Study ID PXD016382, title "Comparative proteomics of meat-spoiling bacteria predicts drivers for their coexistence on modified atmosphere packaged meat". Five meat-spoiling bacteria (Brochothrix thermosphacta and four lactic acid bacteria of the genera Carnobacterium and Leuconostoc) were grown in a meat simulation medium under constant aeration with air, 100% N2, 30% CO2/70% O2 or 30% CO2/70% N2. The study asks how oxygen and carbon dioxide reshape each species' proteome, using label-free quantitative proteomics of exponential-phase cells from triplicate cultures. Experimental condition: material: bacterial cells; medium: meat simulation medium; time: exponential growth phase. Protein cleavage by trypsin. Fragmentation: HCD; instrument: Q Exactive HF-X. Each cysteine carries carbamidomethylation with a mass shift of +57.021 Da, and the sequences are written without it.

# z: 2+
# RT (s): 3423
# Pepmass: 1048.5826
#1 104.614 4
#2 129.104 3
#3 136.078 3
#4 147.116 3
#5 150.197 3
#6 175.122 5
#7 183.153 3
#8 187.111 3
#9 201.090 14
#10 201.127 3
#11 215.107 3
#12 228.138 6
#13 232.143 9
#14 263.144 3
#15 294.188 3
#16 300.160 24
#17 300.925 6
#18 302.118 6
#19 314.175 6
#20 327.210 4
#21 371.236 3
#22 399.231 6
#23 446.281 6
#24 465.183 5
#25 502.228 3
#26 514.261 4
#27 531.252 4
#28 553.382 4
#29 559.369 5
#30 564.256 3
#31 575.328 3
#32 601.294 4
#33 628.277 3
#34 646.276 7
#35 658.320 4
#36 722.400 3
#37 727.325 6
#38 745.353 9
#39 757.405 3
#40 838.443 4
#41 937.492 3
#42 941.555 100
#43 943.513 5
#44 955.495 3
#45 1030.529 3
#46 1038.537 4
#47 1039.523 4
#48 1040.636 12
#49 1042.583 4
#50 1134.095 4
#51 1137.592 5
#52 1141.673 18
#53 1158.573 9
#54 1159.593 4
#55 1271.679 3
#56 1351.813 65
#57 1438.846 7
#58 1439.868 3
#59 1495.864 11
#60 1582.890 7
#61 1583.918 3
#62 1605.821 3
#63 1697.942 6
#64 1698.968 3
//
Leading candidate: AEVVDSGSPITVPVGEITLGR, 0.99
Mods: none; Calculated mass: 2095.1161 Da; Error: +16.5 ppm; Bonds covered: 14 of 20; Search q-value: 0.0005; From protein: ATP synthase subunit beta (atpD, A0A2X0QPK8); Position in protein: 77-97; Neutral mass: 2095.151 Da; Specificity: one end was not made by the enzyme; Order not shown by the fragments: A1-E2, P9-I10, P13-E16, T18-L19
Peak assignments:
175.12 y1
187.11 int. VD-CO
201.09 b2
201.13 int. TV
215.11 int. VD
232.14 y2
300.16 b3
314.18 int. VVD
371.24 a4
399.23 b4
446.28 y4
514.26 b5
559.37 y5
601.29 b6
658.32 b7
745.35 b8
941.56 y9
955.50 b10
1040.64 y10
1137.59 b12-H2O
1141.67 y11
1351.81 y13
1438.85 y14
1495.86 y15
1582.89 y16
1697.94 y17